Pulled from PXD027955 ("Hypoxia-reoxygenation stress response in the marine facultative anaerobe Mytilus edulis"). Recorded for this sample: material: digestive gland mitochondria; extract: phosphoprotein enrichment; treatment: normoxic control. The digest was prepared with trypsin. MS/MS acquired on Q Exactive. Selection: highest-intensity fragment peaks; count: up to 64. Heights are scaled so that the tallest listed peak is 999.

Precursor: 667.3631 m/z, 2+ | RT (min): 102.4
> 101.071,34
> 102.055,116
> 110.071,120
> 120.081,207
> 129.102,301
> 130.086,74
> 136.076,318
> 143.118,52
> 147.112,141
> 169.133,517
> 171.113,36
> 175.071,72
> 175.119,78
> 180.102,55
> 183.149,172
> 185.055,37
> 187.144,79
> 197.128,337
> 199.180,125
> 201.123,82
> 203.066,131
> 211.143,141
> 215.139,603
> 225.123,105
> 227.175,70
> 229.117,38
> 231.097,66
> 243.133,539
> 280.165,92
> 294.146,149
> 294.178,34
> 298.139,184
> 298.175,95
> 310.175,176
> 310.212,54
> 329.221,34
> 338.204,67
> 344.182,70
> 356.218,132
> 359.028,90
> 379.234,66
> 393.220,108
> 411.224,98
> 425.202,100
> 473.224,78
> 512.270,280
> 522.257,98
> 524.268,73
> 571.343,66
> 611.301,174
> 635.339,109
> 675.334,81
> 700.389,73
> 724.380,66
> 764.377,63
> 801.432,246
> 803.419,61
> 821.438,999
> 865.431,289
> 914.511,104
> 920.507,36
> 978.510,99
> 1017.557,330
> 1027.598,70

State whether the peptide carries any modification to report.
Yes, as follows: oxidation on M10.

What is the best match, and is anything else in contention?
ELLITEIEVM[+15.9949]K [0.90]

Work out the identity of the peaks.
{"102.06": "a1", "129.10": "y1-H2O", "130.09": "y1-NH3", "147.11": "y1", "215.14": "a2", "225.12": "b2-H2O", "243.13": "b2", "294.15": "y2", "338.20": "b3-H2O", "344.18": "internal ITE", "356.22": "b3", "393.22": "y3", "473.22": "internal TEIE", "522.26": "y4", "571.34": "y5-CH4SO", "635.34": "y5", "700.39": "y6-CH4SO", "764.38": "y6", "801.43": "y7-CH4SO", "865.43": "y7", "914.51": "y8-CH4SO", "978.51": "y8", "1027.60": "y9-CH4SO"}
Likely co-fragmented peptide: DSLPVPLSVDYK/2 at m/z 666.86, with b2 203.07, y2 310.18, y3 425.20, b5 512.27, y4 524.27, y5 611.30, y6 724.38, y7 821.44, y8 920.51, y9 1017.56